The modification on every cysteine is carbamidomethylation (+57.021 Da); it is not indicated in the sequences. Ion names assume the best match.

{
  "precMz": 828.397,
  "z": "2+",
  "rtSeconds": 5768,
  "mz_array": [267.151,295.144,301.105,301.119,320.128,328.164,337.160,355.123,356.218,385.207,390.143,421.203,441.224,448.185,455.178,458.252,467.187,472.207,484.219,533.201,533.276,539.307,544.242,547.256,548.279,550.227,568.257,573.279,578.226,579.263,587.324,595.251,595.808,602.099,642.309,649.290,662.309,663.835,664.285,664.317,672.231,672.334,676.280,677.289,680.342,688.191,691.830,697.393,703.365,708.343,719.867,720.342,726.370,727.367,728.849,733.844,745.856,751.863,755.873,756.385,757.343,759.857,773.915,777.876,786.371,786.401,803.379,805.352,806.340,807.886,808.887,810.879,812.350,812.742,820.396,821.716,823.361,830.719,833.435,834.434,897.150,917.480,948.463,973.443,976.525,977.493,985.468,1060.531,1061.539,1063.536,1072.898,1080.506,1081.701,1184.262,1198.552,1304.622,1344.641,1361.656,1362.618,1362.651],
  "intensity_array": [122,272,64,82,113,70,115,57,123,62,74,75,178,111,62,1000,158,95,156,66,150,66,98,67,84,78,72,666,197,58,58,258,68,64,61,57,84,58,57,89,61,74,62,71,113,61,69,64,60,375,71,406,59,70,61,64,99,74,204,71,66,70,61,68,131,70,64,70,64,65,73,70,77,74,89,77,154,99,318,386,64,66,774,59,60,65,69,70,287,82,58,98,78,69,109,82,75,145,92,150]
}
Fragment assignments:
458.252  y3 +PWR
573.279  y4 +D
720.342  y5 +F
833.435  y6 +L
948.463  y7 +D
1061.539  y8 +L
1304.622  y10 +DQ
1361.656  y11 +G
295.144  b2 +FF
467.187  b4 +GD
595.251  b5 +Q
708.343  b6 +L
823.361  b7 +D
1198.552  b10 +LFD
441.224  y3-NH3
1344.641  y11-NH3
672.334  y11-H2O++
745.856  y12-H2O++
578.226  b5-NH3
805.352  b7-H2O
806.340  b7-NH3
267.151  a2
680.342  a6
448.185  int(FGDQ)
472.207  int(DQLD)
1362.651  y11 isotope
Peptide: FFGDQLDLFDPWR (near certain)
Formula: C80H106N18O21
Backbone bonds with an ion: 9 of 12
Neutral mass: 1654.779 Da

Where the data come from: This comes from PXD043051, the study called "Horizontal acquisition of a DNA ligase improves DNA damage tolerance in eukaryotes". The biological material was derived from Adineta vaga. The sample: material: whole animal soluble protein extract. The digesting enzyme was trypsin. Instrument = timsTOF Pro.